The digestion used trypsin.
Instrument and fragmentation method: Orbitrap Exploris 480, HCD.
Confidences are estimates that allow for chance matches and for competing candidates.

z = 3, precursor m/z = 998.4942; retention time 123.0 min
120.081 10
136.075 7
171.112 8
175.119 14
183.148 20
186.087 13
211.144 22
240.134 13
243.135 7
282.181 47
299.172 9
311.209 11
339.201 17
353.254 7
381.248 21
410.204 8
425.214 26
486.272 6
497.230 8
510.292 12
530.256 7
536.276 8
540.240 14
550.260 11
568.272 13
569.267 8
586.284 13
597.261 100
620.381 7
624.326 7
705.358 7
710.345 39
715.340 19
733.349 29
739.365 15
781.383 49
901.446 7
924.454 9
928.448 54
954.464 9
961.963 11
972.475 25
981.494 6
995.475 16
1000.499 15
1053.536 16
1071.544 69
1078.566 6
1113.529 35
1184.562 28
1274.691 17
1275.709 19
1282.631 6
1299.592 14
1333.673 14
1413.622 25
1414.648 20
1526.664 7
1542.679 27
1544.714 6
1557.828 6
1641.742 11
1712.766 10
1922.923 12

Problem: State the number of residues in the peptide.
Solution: A total of 29 residues.

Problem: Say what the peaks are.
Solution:
597.26	y5
1071.54	b11
928.45	y8
781.38	y7
282.18	internal PIA
710.35	y6
1113.53	y10
733.35	b7
1184.56	y11
1542.68	y14
425.21	y3
972.48	b10
211.14	internal PI
381.25	internal AVPI
183.15	internal PI-CO
715.34	b7-H2O
339.20	internal PAAV
1053.54	b11-H2O
540.24	y4
1299.59	y12
175.12	y1
186.09	internal GQ
568.27	b6-H2O
586.28	b6
240.13	internal PAA
510.29	internal PIAVE
1922.92	y18
961.96	y18++
1641.74	y15
120.08	immonium F
299.17	internal IGQ
954.46	b10-H2O
410.20	b4-H2O
171.11	internal IG
497.23	b5-H2O
243.14	b2
705.36	a7
901.45	b9
136.08	immonium Y

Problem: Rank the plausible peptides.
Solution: EIGQSAFPAAVPIAVENDANAFAIGDSYR, 99%

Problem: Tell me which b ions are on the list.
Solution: b2, b6, b7, b9, b10 and b11.